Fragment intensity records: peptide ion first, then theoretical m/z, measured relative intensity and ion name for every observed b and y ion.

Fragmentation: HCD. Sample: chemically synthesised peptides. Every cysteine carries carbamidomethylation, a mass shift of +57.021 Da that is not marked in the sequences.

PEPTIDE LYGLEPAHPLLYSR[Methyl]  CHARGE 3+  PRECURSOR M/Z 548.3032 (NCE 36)
189.13 = 6 y1
276.17 = 2 y2
277.15 = 9 b2
334.18 = 11 b3
381.73 = 6 y6(2+)
439.23 = 6 y3
450.26 = 18 y7(2+)
485.78 = 2 y8(2+)
534.30 = 29 y9(2+)
552.31 = 9 y4
598.82 = 2 y10(2+)
665.40 = 7 y5
683.88 = 10 y12(2+)
684.37 = 5 b12(2+)
762.45 = 100 y6
765.41 = 3 y13(2+)
899.51 = 10 y7
970.55 = 6 y8
1067.60 = 23 y9
1196.64 = 2 y10

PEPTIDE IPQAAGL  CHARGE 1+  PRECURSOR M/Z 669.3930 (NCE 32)
132.10 = 2 y1
189.12 = 11 y2
211.14 = 18 b2
260.16 = 4 y3
331.20 = 5 y4
339.20 = 32 b3
410.24 = 51 b4
459.26 = 6 y5
481.28 = 39 b5
538.30 = 16 b6
556.31 = 100 y6

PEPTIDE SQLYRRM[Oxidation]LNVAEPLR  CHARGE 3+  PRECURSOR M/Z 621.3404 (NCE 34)
175.12 = 100 y1
216.10 = 55 b2
385.26 = 82 y3
402.73 = 18 b6(2+)
514.30 = 18 y4
585.34 = 55 y5
684.40 = 9 y6
739.38 = 36 b12(2+)
798.45 = 36 y7

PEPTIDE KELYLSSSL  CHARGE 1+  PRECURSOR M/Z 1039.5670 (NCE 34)
132.10 = 2 y1
219.13 = 17 y2
258.14 = 67 b2
306.17 = 10 y3
371.23 = 98 b3
393.20 = 15 y4
534.29 = 100 b4
647.38 = 95 b5
669.35 = 11 y6
734.41 = 41 b6
782.43 = 4 y7
821.44 = 25 b7
908.47 = 19 b8

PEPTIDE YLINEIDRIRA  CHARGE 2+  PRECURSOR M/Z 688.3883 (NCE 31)
246.16 = 9 y2
277.15 = 100 b2
359.24 = 10 y3
372.23 = 14 y6(2+)
390.24 = 14 b3
493.77 = 15 y8(2+)
504.28 = 7 b4
515.34 = 83 y4
550.31 = 34 y9(2+)
606.86 = 22 y10(2+)
630.37 = 8 y5
633.32 = 17 b5
643.86 = 56 b10(2+)
743.45 = 9 y6
861.44 = 24 b7
872.49 = 6 y7
986.54 = 11 y8
1017.54 = 12 b8
1099.62 = 13 y9
1130.62 = 7 b9

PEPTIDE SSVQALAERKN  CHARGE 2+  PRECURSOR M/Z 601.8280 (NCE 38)
133.06 = 32 y1
175.07 = 21 b2
261.16 = 6 y2
274.14 = 9 b3
417.26 = 11 y3
465.26 = 12 y8(2+)
473.24 = 6 b5
514.80 = 9 y9(2+)
546.30 = 14 y4
617.34 = 59 y5
730.42 = 61 y6
801.46 = 100 y7
929.52 = 47 y8
1028.58 = 8 y9

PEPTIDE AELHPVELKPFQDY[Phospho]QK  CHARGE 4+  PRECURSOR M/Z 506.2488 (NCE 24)
147.11 = 3 y1
201.09 = 25 b2
451.23 = 4 b4
503.21 = 7 y7(2+)
518.20 = 4 y3
524.59 = 21 y12(3+)
567.26 = 2 y8(2+)
570.27 = 20 y13(3+)
607.97 = 75 y14(3+)
623.80 = 3 y9(2+)
633.23 = 4 y4
650.98 = 58 y15(3+)
688.32 = 5 y10(2+)
737.85 = 5 y11(2+)
752.89 = 2 b13(2+)
786.38 = 100 y12(2+)
1005.41 = 9 y7

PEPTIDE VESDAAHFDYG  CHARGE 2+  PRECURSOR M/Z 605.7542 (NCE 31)
229.12 = 100 b2
239.10 = 23 y2
316.15 = 6 b3
431.18 = 3 b4
486.71 = 4 b9(2+)
501.20 = 2 y4
573.25 = 2 b6
638.26 = 27 y5
709.29 = 9 y6
710.31 = 7 b7
780.33 = 14 y7
857.38 = 3 b8
895.36 = 11 y8
972.41 = 20 b9
982.39 = 92 y9
1111.43 = 23 y10

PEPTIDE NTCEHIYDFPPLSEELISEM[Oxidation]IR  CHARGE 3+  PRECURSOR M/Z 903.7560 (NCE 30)
175.12 = 14 y1
216.10 = 2 b2
288.20 = 7 y2
435.24 = 9 y3
517.21 = 4 b8(2+)
564.28 = 21 y4
590.74 = 6 b9(2+)
639.27 = 27 b10(2+)
642.23 = 14 b5
651.31 = 80 y5
687.79 = 14 b11(2+)
716.87 = 6 y12(2+)
744.33 = 8 b12(2+)
755.31 = 19 b6
764.40 = 67 y6
765.40 = 100 y13(2+)
787.85 = 6 b13(2+)
852.37 = 5 b14(2+)
877.48 = 30 y7
916.89 = 12 b15(2+)
918.38 = 9 b7
973.44 = 5 b16(2+)
1006.52 = 22 y8
1033.40 = 34 b8
1135.57 = 14 y9
1180.47 = 99 b9
1222.60 = 27 y10
1277.53 = 9 b10
1335.68 = 6 y11
1432.74 = 22 y12
1487.66 = 7 b12
1529.79 = 2 y13

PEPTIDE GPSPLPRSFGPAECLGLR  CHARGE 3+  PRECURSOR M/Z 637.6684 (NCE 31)
155.08 = 17 b2
175.12 = 7 y1
242.11 = 12 b3
288.20 = 2 y2
345.22 = 5 y3
458.24 = 6 y8(2+)
458.31 = 4 y4
486.75 = 2 y9(2+)
498.77 = 1 b10(2+)
547.29 = 1 b11(2+)
549.30 = 1 b6
618.34 = 9 y5
681.85 = 1 y12(2+)
730.38 = 62 y13(2+)
747.38 = 10 y6
786.92 = 10 y14(2+)
818.42 = 6 y7
835.45 = 100 y15(2+)
878.96 = 54 y16(2+)
915.47 = 3 y8
927.49 = 1 y17(2+)
939.50 = 3 b9
972.49 = 3 y9
996.53 = 4 b10
1119.56 = 2 y10

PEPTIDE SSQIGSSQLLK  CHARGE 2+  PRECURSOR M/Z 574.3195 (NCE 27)
147.11 = 7 y1
175.07 = 7 b2
260.20 = 5 y2
303.13 = 30 b3
366.72 = 1 y7(2+)
373.28 = 3 y3
416.21 = 11 b4
473.24 = 3 b5
487.29 = 7 y9(2+)
501.34 = 2 y4
530.80 = 2 y10(2+)
588.37 = 6 y5
675.40 = 11 y6
732.43 = 100 y7
845.51 = 45 y8
888.44 = 1 b9
973.57 = 4 y9
1001.53 = 1 b10

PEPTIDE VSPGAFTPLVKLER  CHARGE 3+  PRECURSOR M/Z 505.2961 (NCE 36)
175.12 = 20 y1
187.11 = 10 b2
273.17 = 5 y4(2+)
304.16 = 5 y2
322.71 = 3 y5(2+)
379.25 = 1 y6(2+)
417.25 = 21 y3
427.78 = 40 y7(2+)
478.30 = 13 y8(2+)
545.34 = 41 y4
551.83 = 6 y9(2+)
587.35 = 6 y10(2+)
615.86 = 21 y11(2+)
644.41 = 39 y5
664.39 = 1 y12(2+)
757.49 = 13 y6
854.55 = 100 y7
955.59 = 18 y8
1102.66 = 8 y9
1173.70 = 2 y10
1230.72 = 6 y11